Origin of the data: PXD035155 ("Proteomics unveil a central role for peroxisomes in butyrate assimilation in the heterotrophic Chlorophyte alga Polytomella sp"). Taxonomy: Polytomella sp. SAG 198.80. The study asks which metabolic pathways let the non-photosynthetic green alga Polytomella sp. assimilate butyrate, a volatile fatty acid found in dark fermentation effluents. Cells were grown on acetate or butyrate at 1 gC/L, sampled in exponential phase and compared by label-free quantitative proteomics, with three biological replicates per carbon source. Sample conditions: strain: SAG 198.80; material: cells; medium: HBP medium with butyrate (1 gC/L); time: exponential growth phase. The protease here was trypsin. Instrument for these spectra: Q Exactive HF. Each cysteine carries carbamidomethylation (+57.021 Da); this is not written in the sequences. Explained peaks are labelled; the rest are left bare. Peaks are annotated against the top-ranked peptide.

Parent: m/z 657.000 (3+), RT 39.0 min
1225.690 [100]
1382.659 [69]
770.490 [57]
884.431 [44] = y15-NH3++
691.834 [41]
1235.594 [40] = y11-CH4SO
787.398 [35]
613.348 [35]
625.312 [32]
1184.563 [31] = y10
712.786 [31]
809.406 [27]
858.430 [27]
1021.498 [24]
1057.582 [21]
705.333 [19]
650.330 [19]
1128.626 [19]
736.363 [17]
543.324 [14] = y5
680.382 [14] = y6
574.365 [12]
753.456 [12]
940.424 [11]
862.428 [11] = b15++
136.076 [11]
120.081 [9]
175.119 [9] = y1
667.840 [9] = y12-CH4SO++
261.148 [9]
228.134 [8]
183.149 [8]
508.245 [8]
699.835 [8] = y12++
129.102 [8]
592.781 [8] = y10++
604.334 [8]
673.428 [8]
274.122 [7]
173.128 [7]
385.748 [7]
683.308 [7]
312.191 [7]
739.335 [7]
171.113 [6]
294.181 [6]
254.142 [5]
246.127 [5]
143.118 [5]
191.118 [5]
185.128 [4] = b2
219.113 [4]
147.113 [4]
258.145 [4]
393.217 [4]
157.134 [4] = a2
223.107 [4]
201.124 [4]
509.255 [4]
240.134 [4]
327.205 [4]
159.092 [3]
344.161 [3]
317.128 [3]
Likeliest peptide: IAICLVDDM(ox)LEHSPLAR (0.90)
Backbone bonds with an ion: 7 of 16 | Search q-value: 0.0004 | Protein match: TOG domain-containing protein (PPAR00522_LOCUS16125, A0A7S0VCH6) | Order taken from the database: I1-A2, I3-L5, V6-D7, D8-E11, S13-L15